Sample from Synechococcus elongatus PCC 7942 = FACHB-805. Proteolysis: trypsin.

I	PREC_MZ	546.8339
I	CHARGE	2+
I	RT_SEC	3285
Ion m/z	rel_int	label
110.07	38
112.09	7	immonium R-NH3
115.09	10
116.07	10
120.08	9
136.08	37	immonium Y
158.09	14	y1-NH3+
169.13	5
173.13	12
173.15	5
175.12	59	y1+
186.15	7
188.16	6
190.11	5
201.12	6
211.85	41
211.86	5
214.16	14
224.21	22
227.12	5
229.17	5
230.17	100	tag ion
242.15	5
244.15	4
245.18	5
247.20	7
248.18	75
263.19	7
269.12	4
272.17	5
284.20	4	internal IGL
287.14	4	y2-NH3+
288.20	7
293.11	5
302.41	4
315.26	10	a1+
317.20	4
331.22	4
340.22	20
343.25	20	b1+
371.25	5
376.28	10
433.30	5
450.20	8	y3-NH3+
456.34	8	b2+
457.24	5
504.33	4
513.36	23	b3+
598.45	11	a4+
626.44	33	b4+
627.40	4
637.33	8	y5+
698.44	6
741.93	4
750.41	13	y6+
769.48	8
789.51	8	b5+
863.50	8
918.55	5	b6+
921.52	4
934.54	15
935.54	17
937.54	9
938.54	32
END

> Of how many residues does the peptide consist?
7 amino acid residues.

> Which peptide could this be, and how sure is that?
[TMT6plex]-LIGLYER [confident]

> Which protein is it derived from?
Transaldolase (tal, Q5N127, Synechococcus sp.), residues 119 to 125; the same sequence is also encoded elsewhere (other genes: 1).

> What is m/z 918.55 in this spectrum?
The peak at m/z 918.55 belongs to b6+, i.e. the first 6 residues (LIGLYE), charge 1+.

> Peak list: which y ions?
y1, y5 and y6.